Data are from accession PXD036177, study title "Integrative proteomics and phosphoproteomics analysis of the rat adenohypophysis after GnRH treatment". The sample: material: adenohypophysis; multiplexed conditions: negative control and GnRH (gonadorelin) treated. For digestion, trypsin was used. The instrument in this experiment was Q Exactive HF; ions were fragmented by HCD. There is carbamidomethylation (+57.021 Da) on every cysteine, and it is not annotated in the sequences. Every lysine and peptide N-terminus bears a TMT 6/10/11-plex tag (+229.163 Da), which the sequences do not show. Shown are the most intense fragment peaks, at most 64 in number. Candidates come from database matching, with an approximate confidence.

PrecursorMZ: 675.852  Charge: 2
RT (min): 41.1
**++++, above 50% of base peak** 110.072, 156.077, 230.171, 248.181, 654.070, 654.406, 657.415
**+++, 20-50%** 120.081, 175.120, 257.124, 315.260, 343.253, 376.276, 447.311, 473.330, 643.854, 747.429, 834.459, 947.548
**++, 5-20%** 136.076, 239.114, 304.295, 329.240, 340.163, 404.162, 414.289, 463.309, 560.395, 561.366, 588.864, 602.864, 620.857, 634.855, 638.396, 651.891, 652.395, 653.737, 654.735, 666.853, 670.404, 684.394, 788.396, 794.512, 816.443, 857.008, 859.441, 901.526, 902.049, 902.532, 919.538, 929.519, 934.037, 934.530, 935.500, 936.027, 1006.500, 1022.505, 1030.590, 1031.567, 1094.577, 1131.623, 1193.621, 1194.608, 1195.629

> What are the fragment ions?
156.077  y1
257.124  y2
404.162  y3
343.253  b1
414.289  b2
561.366  b3
747.429  b5
834.459  b6
947.548  b7
1094.577  b8
1195.629  b9
239.114  y2-H2O
340.163  y3-CH4SO
816.443  b6-H2O
929.519  b7-H2O
1131.623  b9-CH4SO
315.260  a1
643.854  precursor-CH4SO 2+
666.853  precursor-H2O 2+
110.072  imm H
120.081  imm F
230.171  tag ion

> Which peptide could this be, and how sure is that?
LAFGESLM(ox)TH - 99%